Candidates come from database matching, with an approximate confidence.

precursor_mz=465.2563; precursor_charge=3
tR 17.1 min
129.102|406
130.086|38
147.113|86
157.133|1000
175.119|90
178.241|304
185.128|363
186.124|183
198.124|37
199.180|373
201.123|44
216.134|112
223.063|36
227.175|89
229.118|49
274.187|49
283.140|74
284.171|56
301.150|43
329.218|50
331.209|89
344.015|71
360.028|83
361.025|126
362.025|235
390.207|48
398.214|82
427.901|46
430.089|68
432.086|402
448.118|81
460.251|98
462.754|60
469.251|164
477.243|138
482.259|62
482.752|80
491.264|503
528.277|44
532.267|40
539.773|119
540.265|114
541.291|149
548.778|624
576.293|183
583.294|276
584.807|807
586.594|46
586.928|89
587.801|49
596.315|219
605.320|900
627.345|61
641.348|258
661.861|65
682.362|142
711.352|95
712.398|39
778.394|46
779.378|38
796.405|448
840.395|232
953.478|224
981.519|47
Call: ALLDGKNVNAGGHK (confidence 0.99)
Calculated mass: 1392.7474 Da
Bonds covered: 12 of 13
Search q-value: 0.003
Precursor neutral mass: 1392.747 Da
Specificity: one end was not made by the enzyme
Stretches of unproven order: none
Matched peaks: 157.133 = a2, 605.320 = y12(2+), 548.778 = y11(2+), 491.264 = y10(2+), 796.405 = y8, 129.102 = y1-H2O, 199.180 = int. LL-CO, 185.128 = b2, 583.294 = y6, 596.315 = y12-H2O(2+), 186.124 = int. GK, 469.251 = y5, 682.362 = y7, 539.773 = y11-H2O(2+), 540.265 = y11-NH3(2+), 227.175 = int. LL, 147.113 = y1, 398.214 = y4, 482.752 = y10-NH3(2+), 661.861 = y13(2+), 462.754 = y9(2+), 284.171 = y2, 229.118 = int. LD, 981.519 = y10, 201.123 = int. LD-CO, 301.150 = int. DGK, 712.398 = b7, 779.378 = y8-NH3, 130.086 = y1-NH3

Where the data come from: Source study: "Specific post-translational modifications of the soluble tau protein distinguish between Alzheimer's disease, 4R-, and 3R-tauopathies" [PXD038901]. Sample species: Homo sapiens. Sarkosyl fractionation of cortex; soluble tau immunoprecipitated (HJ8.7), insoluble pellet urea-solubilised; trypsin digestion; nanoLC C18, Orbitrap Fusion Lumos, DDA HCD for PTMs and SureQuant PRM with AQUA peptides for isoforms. Digestion: trypsin. The instrument was Orbitrap Fusion Lumos, and the fragmentation method was HCD.